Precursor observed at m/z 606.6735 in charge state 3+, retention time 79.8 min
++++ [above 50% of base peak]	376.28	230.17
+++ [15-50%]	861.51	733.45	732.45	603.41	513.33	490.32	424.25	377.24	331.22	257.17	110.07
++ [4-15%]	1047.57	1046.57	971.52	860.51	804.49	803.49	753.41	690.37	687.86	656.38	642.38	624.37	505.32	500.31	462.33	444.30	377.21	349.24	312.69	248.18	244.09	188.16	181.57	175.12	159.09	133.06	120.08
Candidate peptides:
#1 [TMT6plex]-TLPDTVDWREK[TMT6plex] (0.98)
Modifications: a TMT 6/10/11-plex tag on the N-terminus and a TMT 6/10/11-plex tag on K11
Formula: C76[13C]8H134N18[15N]2O24
Theoretical neutral mass: 1817.0089 Da
Precursor mass error: -5.6 ppm
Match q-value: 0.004
Species: Mus musculus
Neutral mass: 1816.999 Da
Order not shown by the fragments: P3-D4, T5-D7, W8-R9
Assignments: 376.28 (y1) | 505.32 (y2) | 424.25 (y4(2+)) | 687.86 (y9(2+)) | 331.22 (b1) | 444.30 (b2) | 656.38 (b4) | 971.52 (b7) | 159.09 (imm(W)) | 230.17 (intact tag)
Probable second peptide in the scan: [TMT6plex]-FLLEAGADQEHK[TMT6plex], 3+, precursor 606.00. Ions: 490.32 (b2) | 513.33 (y2) | 603.41 (b3) | 642.38 (y3) | 732.45 (b4) | 803.49 (b5) | 860.51 (b6) | 1046.57 (b8)

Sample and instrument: The sample was taken from Mus musculus. Recorded for this sample: strain: C57BL/6J background; material: hippocampus; time: postnatal day 20; extract: total proteome (phospho-enrichment flow-through), high-pH reversed-phase fraction; tmt mix: 5 control and 5 Ndr1/2 double knockout hippocampi; fraction: high-pH fraction 4. The protein sample was treated with trypsin for digestion. MS2 spectra: HCD, acquired on Orbitrap Eclipse.